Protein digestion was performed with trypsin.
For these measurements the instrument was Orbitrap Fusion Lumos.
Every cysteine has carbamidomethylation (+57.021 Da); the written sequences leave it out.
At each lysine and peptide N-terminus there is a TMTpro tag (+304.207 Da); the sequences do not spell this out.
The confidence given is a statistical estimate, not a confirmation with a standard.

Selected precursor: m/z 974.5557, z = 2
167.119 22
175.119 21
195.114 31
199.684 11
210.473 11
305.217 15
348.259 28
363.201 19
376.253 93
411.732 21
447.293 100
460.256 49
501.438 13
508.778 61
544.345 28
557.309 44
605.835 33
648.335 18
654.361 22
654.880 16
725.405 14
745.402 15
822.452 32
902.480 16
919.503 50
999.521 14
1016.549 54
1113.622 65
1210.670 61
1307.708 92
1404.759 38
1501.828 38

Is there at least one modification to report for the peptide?
No, none to report.

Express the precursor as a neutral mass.
Applying (m/z − 1.00728) × 2 yields 1947.097 Da.

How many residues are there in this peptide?
A total of 17 residues.

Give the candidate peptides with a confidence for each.
AAPPPPPPPPPPLGADR
Estimated probability: 0.99

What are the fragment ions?
  447.293 b2
  376.253 b1
  1307.708 y13
  1113.622 y11
  508.778 y10²⁺
  1210.670 y12
  1016.549 y10
  919.503 y9
  460.256 y9²⁺
  557.309 y11²⁺
  1404.759 y14
  1501.828 y15
  605.835 y12²⁺
  822.452 y8
  195.114 int(PP)
  348.259 a1
  544.345 b3
  654.361 y13²⁺
  167.119 int(PP-CO)
  411.732 y8²⁺
  175.119 y1
  902.480 y9-NH3
  305.217 intact tag
  999.521 y10-NH3
  725.405 y7

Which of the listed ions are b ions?
b1, b2 and b3.

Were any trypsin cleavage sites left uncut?
Missed sites: 0.